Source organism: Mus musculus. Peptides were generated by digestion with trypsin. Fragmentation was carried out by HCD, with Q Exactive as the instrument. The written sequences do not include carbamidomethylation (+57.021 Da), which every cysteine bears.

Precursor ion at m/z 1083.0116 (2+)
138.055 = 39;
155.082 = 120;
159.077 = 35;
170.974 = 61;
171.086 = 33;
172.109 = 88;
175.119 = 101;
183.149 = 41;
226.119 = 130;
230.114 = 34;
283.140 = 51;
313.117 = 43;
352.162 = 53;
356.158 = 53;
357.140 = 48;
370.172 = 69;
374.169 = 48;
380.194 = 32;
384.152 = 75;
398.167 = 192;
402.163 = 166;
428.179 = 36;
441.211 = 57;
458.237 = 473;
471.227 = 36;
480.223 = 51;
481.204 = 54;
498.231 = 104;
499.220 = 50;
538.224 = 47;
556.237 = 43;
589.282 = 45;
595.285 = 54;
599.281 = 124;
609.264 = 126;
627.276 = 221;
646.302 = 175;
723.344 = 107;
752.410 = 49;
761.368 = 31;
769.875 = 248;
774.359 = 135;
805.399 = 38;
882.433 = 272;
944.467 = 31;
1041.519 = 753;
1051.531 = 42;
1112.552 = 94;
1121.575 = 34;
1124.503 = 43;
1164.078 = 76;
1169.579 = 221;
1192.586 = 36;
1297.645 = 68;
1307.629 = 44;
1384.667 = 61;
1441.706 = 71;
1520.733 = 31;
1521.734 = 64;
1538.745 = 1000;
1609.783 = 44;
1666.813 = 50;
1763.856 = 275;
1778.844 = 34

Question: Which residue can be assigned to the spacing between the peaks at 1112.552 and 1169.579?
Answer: The distance between the peaks is 57.027, which fits the residue mass of glycine (G), 57.021.

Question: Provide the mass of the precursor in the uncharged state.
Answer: The neutral mass is 2164.009 Da, from (m/z − 1.00728) × 2.

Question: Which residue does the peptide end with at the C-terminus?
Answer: R = arginine.

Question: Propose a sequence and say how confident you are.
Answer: GDTGAPGAPGSQGAPGLQGMPGER 99%

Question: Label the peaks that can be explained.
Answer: 155.08 = int. PG | 159.08 = int. TG | 175.12 = y1 | 226.12 = int. GAP | 230.11 = int. TGA | 283.14 = int. GAPG | 313.12 = b4-H2O | 370.17 = int. PGSQ | 374.17 = a5 | 380.19 = int. PGAPG | 384.15 = b5-H2O | 402.16 = b5 | 441.21 = y4-NH3 | 458.24 = y4 | 481.20 = b6-H2O | 498.23 = int. PGSQGA | 499.22 = b6 | 538.22 = b7-H2O | 556.24 = b7 | 589.28 = y5 | 599.28 = a8 | 609.26 = b8-H2O | 627.28 = b8 | 646.30 = y6 | 761.37 = y16-NH3++ | 769.88 = y16++ | 774.36 = y7 | 805.40 = y17++ | 882.43 = y19++ | 944.47 = y9 | 1041.52 = y10 | 1112.55 = y11 | 1124.50 = b14 | 1169.58 = y12 | 1297.65 = y13 | 1384.67 = y14 | 1441.71 = y15 | 1520.73 = y16-H2O | 1538.75 = y16 | 1609.78 = y17 | 1666.81 = y18 | 1763.86 = y19